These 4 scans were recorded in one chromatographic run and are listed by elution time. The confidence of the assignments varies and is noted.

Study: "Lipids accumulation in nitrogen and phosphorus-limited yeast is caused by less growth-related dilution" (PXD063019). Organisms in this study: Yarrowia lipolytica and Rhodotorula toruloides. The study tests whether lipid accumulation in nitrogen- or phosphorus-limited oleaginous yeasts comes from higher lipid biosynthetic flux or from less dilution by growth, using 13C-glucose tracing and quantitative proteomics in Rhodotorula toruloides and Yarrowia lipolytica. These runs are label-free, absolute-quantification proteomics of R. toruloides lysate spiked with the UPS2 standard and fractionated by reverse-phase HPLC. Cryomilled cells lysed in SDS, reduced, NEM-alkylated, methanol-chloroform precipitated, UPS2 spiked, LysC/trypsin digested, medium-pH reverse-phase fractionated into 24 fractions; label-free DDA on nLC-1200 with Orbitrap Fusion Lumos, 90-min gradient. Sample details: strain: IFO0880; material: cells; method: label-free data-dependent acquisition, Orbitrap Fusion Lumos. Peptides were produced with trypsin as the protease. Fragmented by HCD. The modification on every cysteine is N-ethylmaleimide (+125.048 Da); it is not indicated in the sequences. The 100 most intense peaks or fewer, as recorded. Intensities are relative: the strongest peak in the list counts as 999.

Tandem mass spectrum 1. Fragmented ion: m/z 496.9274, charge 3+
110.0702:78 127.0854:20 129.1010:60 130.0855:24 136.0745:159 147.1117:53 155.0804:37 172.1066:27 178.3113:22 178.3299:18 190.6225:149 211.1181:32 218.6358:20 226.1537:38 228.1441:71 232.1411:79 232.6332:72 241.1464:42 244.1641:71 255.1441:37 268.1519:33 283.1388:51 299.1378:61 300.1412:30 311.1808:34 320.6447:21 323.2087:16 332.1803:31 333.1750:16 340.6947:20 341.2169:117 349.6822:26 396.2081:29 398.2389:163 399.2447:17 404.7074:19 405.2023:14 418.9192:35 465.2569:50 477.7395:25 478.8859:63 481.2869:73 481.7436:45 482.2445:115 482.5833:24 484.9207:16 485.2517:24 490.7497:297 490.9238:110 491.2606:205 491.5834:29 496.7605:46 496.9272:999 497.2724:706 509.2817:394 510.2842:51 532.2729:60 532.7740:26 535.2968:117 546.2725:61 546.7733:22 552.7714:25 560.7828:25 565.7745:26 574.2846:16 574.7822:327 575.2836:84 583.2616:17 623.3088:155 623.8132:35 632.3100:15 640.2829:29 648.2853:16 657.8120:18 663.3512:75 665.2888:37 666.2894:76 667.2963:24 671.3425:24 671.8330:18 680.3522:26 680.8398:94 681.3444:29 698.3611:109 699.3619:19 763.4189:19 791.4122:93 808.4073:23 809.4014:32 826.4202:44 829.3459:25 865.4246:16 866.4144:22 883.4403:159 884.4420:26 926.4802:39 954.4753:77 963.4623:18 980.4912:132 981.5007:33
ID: ARTPT(-18.01)PGQYHGPPK
Confidence in the match: low, 45%
Competing matches: ART(-18.01)PTPGQYHGPPK (low, 45%)
These differ only in where the modification sits.
Observed mass: 1487.760 Da
Peaks accounted for, assuming the first: 147.11 [y1], 244.16 [y2], 341.22 [y3], 398.24 [y4], 535.30 [y5], 268.15 [y5^2], 698.36 [y6], 349.68 [y6^2], 826.42 [y7], 883.44 [y8], 980.49 [y9], 490.75 [y9^2], 532.27 [y10^2], 228.14 [b2], 509.28 [b5], 255.14 [b5^2], 663.35 [b7], 332.18 [b7^2], 791.41 [b8], 396.21 [b8^2], 954.48 [b9], 477.74 [b9^2], 546.27 [b10^2], 574.78 [b11^2], 623.31 [b12^2], 671.83 [b13^2], 129.10 [y1-18], 130.09 [y1-17], 226.15 [y2-18], 323.21 [y3-18], 809.40 [y7-17], 405.20 [y7-17^2], 866.41 [y8-17], 963.46 [y9-17], 211.12 [b2-17], 311.18 [b3-18], 565.77 [b11-18^2], 481.29 [a5], 763.42 [a8], 926.48 [a9], 490.92 [p-18^3], 496.93 [p^3], 127.09 [int. PG-28], 155.08 [int. PG], 283.14 [int. PGQ], 583.26 [int. PGQYH], 640.28 [int. PGQYHG], 110.07 [imm. H], 136.07 [imm. Y], 399.24 [y4+i], 510.28 [b5+i], 532.77 [y10^2+i], 546.77 [b10^2+i], 575.28 [b11^2+i], 623.81 [b12^2+i], 699.36 [y6+i], 884.44 [y8+i], 981.50 [y9+i]

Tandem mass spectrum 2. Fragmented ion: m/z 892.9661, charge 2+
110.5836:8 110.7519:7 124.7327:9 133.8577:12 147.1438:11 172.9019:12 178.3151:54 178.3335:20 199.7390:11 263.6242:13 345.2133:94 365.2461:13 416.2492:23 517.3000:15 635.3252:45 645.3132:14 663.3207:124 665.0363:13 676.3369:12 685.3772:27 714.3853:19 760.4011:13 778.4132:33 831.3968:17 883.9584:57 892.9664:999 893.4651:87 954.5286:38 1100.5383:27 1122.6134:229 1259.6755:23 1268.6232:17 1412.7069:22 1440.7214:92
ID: GATAGPAHPAPATPATAPTK
Confidence in the match: high, 90%
Error: -2.3 ppm
Observed mass: 1783.918 Da
Peaks accounted for: 345.21 [y3], 416.25 [y4], 517.30 [y5], 954.53 [y10], 1122.61 [y12], 1259.68 [y13], 714.39 [y15^2], 778.41 [y17^2], 663.32 [b8], 1100.54 [b13], 1268.62 [b15], 1440.72 [b17], 645.31 [b8-18], 676.34 [b16-18^2], 635.33 [a8], 883.96 [p-18^2], 892.97 [p^2], 893.47 [p^2+i]

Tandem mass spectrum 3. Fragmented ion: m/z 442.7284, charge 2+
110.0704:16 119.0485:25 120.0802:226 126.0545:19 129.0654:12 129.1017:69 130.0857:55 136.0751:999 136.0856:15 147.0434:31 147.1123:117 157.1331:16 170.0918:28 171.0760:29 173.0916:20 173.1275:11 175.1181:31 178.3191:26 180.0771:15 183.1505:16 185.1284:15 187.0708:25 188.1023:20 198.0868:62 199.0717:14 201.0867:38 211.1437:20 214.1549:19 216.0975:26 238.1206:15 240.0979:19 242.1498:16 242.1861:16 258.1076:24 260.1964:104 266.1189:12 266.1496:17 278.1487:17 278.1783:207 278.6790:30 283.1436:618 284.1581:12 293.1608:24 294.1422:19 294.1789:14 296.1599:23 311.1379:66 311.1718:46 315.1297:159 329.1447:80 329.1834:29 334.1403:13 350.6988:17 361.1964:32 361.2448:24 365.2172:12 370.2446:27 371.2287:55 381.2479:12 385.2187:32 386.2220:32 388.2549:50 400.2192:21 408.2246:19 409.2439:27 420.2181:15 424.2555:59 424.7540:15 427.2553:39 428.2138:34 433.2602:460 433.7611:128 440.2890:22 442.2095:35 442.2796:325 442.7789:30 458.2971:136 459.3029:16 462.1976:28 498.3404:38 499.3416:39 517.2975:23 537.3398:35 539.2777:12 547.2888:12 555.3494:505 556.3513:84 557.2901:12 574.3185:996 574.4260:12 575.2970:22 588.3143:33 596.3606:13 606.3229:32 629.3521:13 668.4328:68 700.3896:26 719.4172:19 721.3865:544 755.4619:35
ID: YFGEQLK
Confidence in the match: very high, 99%
Error: -1.9 ppm
Observed mass: 883.442 Da
Peaks accounted for: 147.11 [y1], 260.20 [y2], 388.25 [y3], 517.30 [y4], 574.32 [y5], 721.39 [y6], 361.20 [y6^2], 311.14 [b2], 129.10 [y1-18], 130.09 [y1-17], 242.19 [y2-18], 370.24 [y3-18], 371.23 [y3-17], 557.29 [y5-17], 283.14 [a2], 187.07 [int. GE], 214.15 [int. QL-28], 240.10 [int. EQ-18], 242.15 [int. QL], 258.11 [int. EQ], 315.13 [int. GEQ], 334.14 [int. FGE], 428.21 [int. GEQL], 462.20 [int. FGEQ], 120.08 [imm. F], 136.08 [imm. Y]

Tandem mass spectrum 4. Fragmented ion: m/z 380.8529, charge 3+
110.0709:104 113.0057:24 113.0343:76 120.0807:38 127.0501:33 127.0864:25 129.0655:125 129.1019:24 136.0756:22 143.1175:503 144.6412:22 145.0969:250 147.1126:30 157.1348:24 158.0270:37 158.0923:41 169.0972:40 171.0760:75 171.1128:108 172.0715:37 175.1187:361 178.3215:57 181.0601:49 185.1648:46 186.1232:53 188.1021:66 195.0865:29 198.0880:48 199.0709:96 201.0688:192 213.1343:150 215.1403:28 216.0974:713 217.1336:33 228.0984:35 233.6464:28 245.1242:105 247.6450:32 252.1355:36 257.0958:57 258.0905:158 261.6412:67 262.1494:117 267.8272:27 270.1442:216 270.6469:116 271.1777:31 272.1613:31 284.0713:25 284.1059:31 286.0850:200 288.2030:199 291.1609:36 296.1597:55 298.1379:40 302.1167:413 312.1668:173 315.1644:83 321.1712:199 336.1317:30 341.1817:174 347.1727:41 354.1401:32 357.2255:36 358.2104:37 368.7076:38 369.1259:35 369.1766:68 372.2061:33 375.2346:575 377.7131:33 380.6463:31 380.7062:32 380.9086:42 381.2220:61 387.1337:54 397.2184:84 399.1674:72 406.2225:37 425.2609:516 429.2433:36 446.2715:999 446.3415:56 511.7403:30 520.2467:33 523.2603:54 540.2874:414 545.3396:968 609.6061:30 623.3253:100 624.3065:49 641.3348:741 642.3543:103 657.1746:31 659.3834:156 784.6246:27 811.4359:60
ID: TCGLTN(+0.98)HIR
Confidence in the match: very high, 99%
Error: -2.2 ppm
Observed mass: 1139.537 Da
Peaks accounted for: 175.12 [y1], 288.20 [y2], 425.26 [y3], 213.13 [y3^2], 540.29 [y4], 641.33 [y5], 321.17 [y5^2], 377.71 [y6^2], 811.44 [y7], 406.22 [y7^2], 520.25 [y8^2], 347.17 [y8^3], 387.13 [b3], 158.09 [y1-17], 271.18 [y2-17], 523.26 [y4-17], 623.33 [y5-18], 624.31 [y5-17], 312.17 [y5-18^2], 368.71 [y6-18^2], 397.22 [y7-18^2], 511.74 [y8-17^2], 369.13 [b3-18], 302.12 [a2], 272.16 [int. GLT], 336.13 [int. TN(+0.98)H-18], 354.14 [int. TN(+0.98)H], 399.17 [int. CGL], 110.07 [imm. H]